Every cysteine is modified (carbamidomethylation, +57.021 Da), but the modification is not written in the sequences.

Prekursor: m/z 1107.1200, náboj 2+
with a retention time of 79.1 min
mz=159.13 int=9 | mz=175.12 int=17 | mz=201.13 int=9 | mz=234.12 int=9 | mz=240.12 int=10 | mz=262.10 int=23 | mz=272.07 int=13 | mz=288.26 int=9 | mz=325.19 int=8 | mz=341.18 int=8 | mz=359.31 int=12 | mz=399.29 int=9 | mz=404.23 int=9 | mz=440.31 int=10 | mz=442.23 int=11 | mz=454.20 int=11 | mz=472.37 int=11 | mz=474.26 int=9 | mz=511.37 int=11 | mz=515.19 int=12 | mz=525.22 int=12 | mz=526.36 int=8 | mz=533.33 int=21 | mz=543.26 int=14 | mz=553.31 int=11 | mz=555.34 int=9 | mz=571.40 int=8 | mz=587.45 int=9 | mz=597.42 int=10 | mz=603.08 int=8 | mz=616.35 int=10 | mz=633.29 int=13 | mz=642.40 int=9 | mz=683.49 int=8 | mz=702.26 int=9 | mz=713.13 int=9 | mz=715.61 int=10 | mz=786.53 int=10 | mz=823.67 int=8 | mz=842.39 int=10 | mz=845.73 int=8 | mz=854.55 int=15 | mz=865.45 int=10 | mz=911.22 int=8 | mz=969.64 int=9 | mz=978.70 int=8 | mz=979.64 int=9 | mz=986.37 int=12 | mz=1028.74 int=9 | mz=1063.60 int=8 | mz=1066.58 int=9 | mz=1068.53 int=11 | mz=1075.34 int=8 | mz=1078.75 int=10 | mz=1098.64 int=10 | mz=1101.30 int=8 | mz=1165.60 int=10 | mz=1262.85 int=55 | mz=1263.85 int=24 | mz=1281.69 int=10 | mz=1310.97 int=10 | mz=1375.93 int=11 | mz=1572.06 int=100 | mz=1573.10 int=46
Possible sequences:
1. LASAEAVPVLPGSVVHVLPDSR (almost certain, 99%)
Modified residues: none
Chemical formula: C99H165N27O30
Calculated mass: 2212.2216 Da
Precursor error: +1.8 ppm
Backbone bonds with an ion: 12 of 21
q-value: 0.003
From protein: NUP210 Ig-like domain-containing protein (TGME49_297745, S8GJZ6)
Measured neutral mass: 2212.225 Da
Fragment assignments:
175.12: y1
262.10: y2
474.26: y4
587.45: y5
823.67: y7
1165.60: y11
1262.85: y12
1375.93: y13
1572.06: y15
786.53: y15++
272.07: b3
472.37: b5
543.26: b6
642.40: b7
359.31: y3-H2O
325.19: b4-H2O
454.20: b5-H2O
525.22: b6-H2O
1263.85: y12 isotope
1573.10: y15 isotope

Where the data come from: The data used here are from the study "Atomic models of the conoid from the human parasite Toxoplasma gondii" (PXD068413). organism=Toxoplasma gondii. The digesting enzyme was trypsin. The spectra were recorded on Orbitrap Eclipse. Expect fragment mass errors of up to 0.5 m/z.